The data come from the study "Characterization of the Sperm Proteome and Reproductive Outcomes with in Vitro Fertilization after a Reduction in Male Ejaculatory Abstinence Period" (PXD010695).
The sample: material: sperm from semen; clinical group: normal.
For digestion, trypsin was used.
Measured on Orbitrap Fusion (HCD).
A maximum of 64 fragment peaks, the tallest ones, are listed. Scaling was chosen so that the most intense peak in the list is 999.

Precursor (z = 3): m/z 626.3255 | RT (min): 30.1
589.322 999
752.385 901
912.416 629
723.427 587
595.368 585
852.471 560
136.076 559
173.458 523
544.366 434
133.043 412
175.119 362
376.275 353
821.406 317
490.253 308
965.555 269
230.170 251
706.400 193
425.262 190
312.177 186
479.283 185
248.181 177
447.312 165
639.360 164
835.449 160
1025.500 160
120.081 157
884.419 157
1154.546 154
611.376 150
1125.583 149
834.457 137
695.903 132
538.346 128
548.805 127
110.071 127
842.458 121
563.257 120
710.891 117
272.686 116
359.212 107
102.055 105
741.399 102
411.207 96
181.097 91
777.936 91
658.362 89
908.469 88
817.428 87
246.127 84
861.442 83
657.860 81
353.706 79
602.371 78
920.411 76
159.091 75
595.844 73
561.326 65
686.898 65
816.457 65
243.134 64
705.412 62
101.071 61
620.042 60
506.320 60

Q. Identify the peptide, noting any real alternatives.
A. (+229.16)-EMVYC(+57.02)LEQGLIHR
Estimated probability: 99%

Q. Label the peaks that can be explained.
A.
b(3)	589.322
b(4)	752.385
b(5)	912.416
y(6)	723.427
y(5)	595.368
y(7)	852.471
imm Y	136.076
imm C(cam)	133.043
y(1)	175.119
b(2)	490.253
y(8)	965.555
tag ion	230.170
y(6)-NH3	706.400
y(3)	425.262
y(2)	312.177
y(7)-NH3	835.449
b(6)	1025.500
a(5)	884.419
b(7)	1154.546
y(9)	1125.583
y(7)-H2O	834.457
y(4)	538.346
imm H	110.071
b(1)	359.212
imm E	102.055
y(6)-NH3++	353.706
a(3)	561.326
internal LE	243.134
imm Q	101.071

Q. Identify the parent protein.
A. Tuberin (TSC2, P49815), residues 787 to 799.

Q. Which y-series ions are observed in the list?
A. y1, y2, y3, y4, y5, y6, y7, y8 and y9.